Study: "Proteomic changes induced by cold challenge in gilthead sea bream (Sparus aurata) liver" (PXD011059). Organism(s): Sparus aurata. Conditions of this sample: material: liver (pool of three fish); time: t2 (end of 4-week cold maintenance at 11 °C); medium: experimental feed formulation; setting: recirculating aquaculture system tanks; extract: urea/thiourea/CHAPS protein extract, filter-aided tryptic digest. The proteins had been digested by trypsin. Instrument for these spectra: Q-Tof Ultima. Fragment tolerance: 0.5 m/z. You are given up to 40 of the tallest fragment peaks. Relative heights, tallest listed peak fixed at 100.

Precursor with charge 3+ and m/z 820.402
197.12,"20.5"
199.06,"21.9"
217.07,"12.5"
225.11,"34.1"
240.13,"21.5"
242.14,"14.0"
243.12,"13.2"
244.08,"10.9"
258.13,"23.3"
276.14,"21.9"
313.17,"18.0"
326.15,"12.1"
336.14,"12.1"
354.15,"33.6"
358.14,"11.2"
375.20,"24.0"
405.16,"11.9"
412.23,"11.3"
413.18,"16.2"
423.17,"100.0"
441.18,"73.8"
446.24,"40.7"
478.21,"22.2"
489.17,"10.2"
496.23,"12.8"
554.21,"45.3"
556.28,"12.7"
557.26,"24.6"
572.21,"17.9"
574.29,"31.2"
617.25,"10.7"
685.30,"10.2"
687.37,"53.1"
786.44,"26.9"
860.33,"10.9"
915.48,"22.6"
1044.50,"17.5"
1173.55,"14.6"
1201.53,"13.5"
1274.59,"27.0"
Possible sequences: {"(-17.03)-QLESMLEDQKTEEEVIQAVEK": 0.99}
Modified residues: cyclisation to pyroglutamate on the N-terminus; Theoretical neutral mass: 2458.1785 Da; Share of listed intensity explained: 77%; Bond coverage: 15 of 20; Protein match: Prosaposin (PSAP, A0A671YNA5); Location: 339-359; Taxon: Sparus aurata; Stretches of unproven order: Q1-L2, E7-K10, E20-K21
Peaks accounted for:
197.12,"20.5" <a2+>
199.06,"21.9" <unknown>
217.07,"12.5" <unknown>
225.11,"34.1" <b2+>
240.13,"21.5" <unknown>
242.14,"14.0" <unknown>
243.12,"13.2" <unknown>
244.08,"10.9" <unknown>
258.13,"23.3" <y2-H2O+>
276.14,"21.9" <y2+>
313.17,"18.0" <unknown>
326.15,"12.1" <a3+>
336.14,"12.1" <b3-H2O+>
354.15,"33.6" <b3+>
358.14,"11.2" <y3-NH3+>
375.20,"24.0" <y3+>
405.16,"11.9" <unknown>
412.23,"11.3" <unknown>
413.18,"16.2" <a4+>
423.17,"100.0" <b4-H2O+>
441.18,"73.8" <b4+>
446.24,"40.7" <y4+>
478.21,"22.2" <unknown>
489.17,"10.2" <unknown>
496.23,"12.8" <unknown>
554.21,"45.3" <b5-H2O+>
556.28,"12.7" <y5-H2O+>
557.26,"24.6" <y5-NH3+>
572.21,"17.9" <b5+>
574.29,"31.2" <y5+>
617.25,"10.7" <unknown>
685.30,"10.2" <b6+>
687.37,"53.1" <y6+>
786.44,"26.9" <y7+>
860.33,"10.9" <unknown>
915.48,"22.6" <y8+>
1044.50,"17.5" <y9+>
1173.55,"14.6" <y10+>
1201.53,"13.5" <unknown>
1274.59,"27.0" <y11+>